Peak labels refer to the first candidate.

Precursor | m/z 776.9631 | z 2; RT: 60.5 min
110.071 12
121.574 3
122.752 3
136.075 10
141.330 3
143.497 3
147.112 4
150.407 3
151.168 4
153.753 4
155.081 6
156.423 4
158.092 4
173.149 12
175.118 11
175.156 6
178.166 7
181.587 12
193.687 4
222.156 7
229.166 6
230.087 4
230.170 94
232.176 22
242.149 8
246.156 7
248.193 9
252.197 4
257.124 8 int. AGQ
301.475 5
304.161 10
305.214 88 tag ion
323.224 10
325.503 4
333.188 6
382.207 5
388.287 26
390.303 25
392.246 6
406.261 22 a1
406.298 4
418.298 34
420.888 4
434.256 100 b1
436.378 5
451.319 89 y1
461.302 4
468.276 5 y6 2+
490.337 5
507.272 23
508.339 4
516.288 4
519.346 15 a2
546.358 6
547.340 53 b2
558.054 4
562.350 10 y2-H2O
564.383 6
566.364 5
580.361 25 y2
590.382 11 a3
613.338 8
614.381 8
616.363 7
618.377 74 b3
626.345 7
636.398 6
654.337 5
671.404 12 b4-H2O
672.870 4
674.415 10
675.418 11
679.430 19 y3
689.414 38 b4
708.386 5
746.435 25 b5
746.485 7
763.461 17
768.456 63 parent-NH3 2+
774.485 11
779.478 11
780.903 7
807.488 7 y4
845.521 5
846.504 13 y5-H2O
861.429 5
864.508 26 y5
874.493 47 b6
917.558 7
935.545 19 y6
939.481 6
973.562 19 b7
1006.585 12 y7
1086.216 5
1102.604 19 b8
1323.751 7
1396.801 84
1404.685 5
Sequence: (tmtpro)-ELAAGQVEK(tmtpro), probability 0.99
Formula: C56[13C]14H119N13[15N]4O21; Error: -0.1 ppm; Cleavages seen: 8 of 8; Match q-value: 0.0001; Source protein: E3 ubiquitin-protein ligase RBBP6 (Rbbp6, P97868); Protein positions: 1601-1609; Protein's organism: Mus musculus; Measured neutral mass: 1551.912 Da

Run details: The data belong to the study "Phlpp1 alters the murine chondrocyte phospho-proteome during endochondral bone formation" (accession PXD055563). This one is from Mus musculus. Cell lysis in SDS/TEAB, S-trap trypsin digestion, TMTpro labelling, basic pH fractionation into 12 concatenated fractions; part analysed as total proteome, rest Fe-NTA phosphopeptide enriched; nanoLC C18 120 min gradient, Orbitrap Eclipse DDA. The sample: material: chondrocytes; extract: total protein (unenriched); fraction: 12. The digestion used trypsin.